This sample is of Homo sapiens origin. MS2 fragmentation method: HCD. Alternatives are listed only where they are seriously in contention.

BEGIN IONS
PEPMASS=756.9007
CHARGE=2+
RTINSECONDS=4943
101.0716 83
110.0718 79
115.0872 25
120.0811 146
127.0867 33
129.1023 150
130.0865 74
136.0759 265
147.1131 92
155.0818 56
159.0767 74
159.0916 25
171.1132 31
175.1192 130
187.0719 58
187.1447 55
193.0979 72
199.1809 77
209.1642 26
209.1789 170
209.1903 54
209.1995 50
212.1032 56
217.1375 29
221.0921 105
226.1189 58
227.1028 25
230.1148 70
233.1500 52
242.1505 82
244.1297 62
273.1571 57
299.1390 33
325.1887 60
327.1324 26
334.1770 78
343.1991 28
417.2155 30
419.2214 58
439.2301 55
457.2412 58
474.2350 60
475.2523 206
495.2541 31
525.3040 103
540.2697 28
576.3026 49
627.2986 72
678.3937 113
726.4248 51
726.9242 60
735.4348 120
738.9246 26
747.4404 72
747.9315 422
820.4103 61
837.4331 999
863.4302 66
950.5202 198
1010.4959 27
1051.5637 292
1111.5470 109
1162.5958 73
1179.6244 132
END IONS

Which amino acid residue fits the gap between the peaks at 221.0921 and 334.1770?
For a gap of 113.0849, the match is leucine or isoleucine (L/I), with residue mass 113.0841.

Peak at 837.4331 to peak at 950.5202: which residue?
They sit 113.0871 apart, and that matches leucine or isoleucine (L/I) (residue mass 113.0841).

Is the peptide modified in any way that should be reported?
Negative.

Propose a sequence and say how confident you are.
  GYIQTLPLSHNNR	99%

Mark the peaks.
101.07 Q immonium
110.07 H immonium
136.08 Y immonium
175.12 y1
193.10 a2
212.10 internal QT-H2O
221.09 b2
230.11 internal QT
242.15 internal IQ
325.19 internal IQT-H2O
334.18 b3
343.20 internal IQT
419.22 y7^2
540.27 y4
627.30 y5
820.41 y7-NH3
837.43 y7
950.52 y8
1051.56 y9
1162.60 y10-NH3
1179.62 y10